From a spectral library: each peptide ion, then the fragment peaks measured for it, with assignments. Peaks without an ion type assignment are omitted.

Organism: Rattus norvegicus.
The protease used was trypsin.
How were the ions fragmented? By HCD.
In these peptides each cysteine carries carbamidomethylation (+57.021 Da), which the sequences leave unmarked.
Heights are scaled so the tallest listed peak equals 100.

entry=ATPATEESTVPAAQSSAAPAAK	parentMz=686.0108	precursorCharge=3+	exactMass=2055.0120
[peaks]
129.102 : 9.6 [y1-H2O]
141.102 : 12.6 [PA-CO internal]
145.097 : 9.8 [y3++]
147.112 : 12.1 [y1]
169.097 : 28.1 [PA internal]
173.092 : 14.8 [b2]
189.086 : 10.3 [ST internal]
200.102 : 8.6 [AQ internal]
217.081 : 9.1 [ES internal]
240.134 : 20.4 [PAA internal]
368.192 : 22.9 [PAAQ internal]
386.241 : 29.6 [y4]
399.184 : 13.5 [PATE internal]
406.713 : 11.5 [y9-H2O++]
457.276 : 11.6 [y5]
526.277 : 13.7 [y12-H2O++]
526.773 : 17.3 [y12-NH3++]
528.229 : 13.1 [PATEE internal]
528.310 : 18.0 [y6]
535.285 : 100.0 [y12++]
584.817 : 4.8 [y13++]
615.347 : 25.3 [y7]
682.299 : 5.0 [b7-H2O]
700.307 : 9.2 [b7]
702.377 : 50.8 [y8]
830.443 : 22.1 [y9]
870.388 : 6.5 [b9-H2O]
888.382 : 4.7 [b9]
901.479 : 15.6 [y10]
969.446 : 23.2 [b10-H2O]
987.452 : 5.0 [b10]
1069.562 : 42.8 [y12]
$$$$
Confidence: confident

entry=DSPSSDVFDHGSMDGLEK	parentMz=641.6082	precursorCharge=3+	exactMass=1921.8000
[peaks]
110.071 : 6.6 [H immonium]
120.081 : 1.8 [F immonium]
129.102 : 3.9 [y1-H2O]
147.112 : 6.1 [y1]
157.096 : 6.9 [SP-CO internal]
167.081 : 1.6 [SP-H2O internal]
175.071 : 23.1 [a2]
185.092 : 6.9 [SP internal]
203.066 : 12.2 [b2]
276.156 : 3.5 [y2]
302.134 : 3.3 [SDV internal]
387.148 : 6.6 [b4]
446.259 : 7.2 [y4]
487.223 : 2.9 [y9++]
544.736 : 3.0 [y10++]
574.253 : 100.0 [y16+++]
603.264 : 1.8 [y17+++]
618.271 : 5.5 [y11++]
667.801 : 6.8 [y12++]
725.316 : 5.2 [y13++]
760.323 : 3.5 [y14-NH3++]
768.833 : 23.1 [y14++]
779.364 : 3.0 [y7]
803.837 : 2.9 [y15-NH3++]
812.349 : 36.6 [y15++]
817.333 : 3.2 [b8-H2O]
836.380 : 7.5 [y8]
851.867 : 3.2 [y16-H2O++]
860.876 : 35.5 [y16++]
973.432 : 3.5 [y9]
$$$$
Confidence: confident